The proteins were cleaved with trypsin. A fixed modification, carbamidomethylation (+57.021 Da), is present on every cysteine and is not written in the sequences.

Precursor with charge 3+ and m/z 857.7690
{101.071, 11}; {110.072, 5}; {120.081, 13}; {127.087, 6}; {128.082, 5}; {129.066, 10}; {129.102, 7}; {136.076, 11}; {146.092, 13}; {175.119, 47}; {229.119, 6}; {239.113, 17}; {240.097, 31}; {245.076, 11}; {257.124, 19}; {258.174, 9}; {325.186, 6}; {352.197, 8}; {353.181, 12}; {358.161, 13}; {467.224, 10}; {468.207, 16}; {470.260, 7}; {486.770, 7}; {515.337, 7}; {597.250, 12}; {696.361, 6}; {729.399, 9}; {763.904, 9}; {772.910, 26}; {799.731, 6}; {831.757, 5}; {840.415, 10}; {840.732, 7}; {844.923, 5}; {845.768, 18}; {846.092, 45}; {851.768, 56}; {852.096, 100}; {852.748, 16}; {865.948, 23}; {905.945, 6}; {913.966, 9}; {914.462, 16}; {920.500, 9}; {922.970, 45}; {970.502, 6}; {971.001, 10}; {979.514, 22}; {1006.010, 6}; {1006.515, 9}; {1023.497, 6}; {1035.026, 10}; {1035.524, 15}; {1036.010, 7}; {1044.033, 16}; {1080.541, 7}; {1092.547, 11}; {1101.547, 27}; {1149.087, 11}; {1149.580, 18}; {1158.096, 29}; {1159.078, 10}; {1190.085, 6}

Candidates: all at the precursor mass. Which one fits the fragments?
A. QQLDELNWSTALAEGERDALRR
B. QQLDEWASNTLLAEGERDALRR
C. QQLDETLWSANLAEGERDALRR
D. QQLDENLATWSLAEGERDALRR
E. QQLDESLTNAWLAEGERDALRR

Option A.

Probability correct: 99%
Annotation: {"101.07": "a1", "175.12": "y1", "229.12": "internal-LD", "239.11": "b2-18", "240.10": "b2-17", "245.08": "internal-DE", "257.12": "b2", "258.17": "y4^2", "352.20": "b3-18", "353.18": "b3-17", "358.16": "internal-LDE", "467.22": "b4-18", "468.21": "b4-17", "486.77": "y8^2", "515.34": "y4", "597.25": "b5-17", "729.40": "y13^2", "763.90": "y14-18^2", "772.91": "y14^2", "851.77": "prec-18^3", "852.10": "prec-17^3", "865.95": "y15^2", "913.97": "y16-18^2", "914.46": "y16-17^2", "922.97": "y16^2", "970.50": "y17-18^2", "971.00": "y17-17^2", "979.51": "y17^2", "1035.03": "y18-18^2", "1035.52": "y18-17^2", "1044.03": "y18^2", "1092.55": "y19-18^2", "1101.55": "y19^2", "1149.09": "y20-18^2", "1149.58": "y20-17^2", "1158.10": "y20^2", "1190.09": "b21-18^2"}